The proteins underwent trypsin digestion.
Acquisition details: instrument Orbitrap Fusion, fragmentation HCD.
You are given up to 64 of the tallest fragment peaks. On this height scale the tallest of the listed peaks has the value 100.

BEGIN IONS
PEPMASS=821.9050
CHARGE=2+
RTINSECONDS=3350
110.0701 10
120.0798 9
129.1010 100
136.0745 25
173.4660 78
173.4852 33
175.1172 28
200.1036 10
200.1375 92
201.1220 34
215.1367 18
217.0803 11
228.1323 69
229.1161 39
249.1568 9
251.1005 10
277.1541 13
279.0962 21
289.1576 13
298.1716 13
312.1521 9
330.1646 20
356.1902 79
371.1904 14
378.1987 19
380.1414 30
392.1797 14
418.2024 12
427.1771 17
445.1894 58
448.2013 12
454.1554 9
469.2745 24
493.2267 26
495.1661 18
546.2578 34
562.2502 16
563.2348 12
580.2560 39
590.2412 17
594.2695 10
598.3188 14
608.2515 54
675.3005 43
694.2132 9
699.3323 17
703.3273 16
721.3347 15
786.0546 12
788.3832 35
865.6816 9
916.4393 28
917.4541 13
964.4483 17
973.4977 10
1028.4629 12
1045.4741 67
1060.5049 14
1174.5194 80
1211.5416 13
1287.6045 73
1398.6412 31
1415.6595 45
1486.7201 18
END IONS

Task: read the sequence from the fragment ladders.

Precursor neutral mass is 1641.795 Da (m/z 821.9050, charge state 2+).

y series, read from the C-terminus, starting from water plus a proton (19.018):
y1 175.1172: +156.0994 = R
y2 289.1576: +114.0404 = N
y3 418.2024: +129.0448 = E
y4 546.2578: +128.0554 = Q
y5 675.3005: +129.0427 = E
y6 788.3832: +113.0827 = L/I
y7 916.4393: +128.0561 = Q
y8 1045.4741: +129.0348 = E
y9 1174.5194: +129.0453 = E
y10 1287.6045: +113.0851 = L/I
y11 1415.6595: +128.0550 = Q
The last y ion falls 227.14 short of MH+, which corresponds to tentatively A + R, or L/I + N, or Q + V, order unknown

b-ion ladder, read starting at the N-terminus, from a single proton (1.007):
b2 228.1323: +227.1250 = tentatively A + R, or L/I + N, or Q + V, order unknown
b3 356.1902: +128.0579 = Q
b4 469.2745: +113.0843 = L/I
b5 598.3188: +129.0443 = E

What the steps support is [227.1250]QLEEQLEQENR; they leave the rest open. Leu and Ile weigh the same, so both are written L.

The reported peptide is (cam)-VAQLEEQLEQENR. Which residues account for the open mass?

227.1250: (cam)-VA, 227.127 by calculation
Calculated mass 1641.796 Da; observed 1641.795 Da.

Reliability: 85%
Annotated peaks: [(129.1010, "a1"), (200.1375, "a2"), (1174.5194, "y9"), (356.1902, "b3"), (1287.6045, "y10"), (228.1323, "b2"), (1045.4741, "y8"), (1415.6595, "y11"), (675.3005, "y5"), (788.3832, "y6"), (546.2578, "y4"), (1398.6412, "y11-NH3"), (175.1172, "y1"), (916.4393, "y7"), (469.2745, "b4"), (1486.7201, "y12"), (699.3323, "y11-H2O++"), (598.3188, "b5"), (371.1904, "internal-QLE"), (289.1576, "y2"), (418.2024, "y3"), (1028.4629, "y8-NH3")]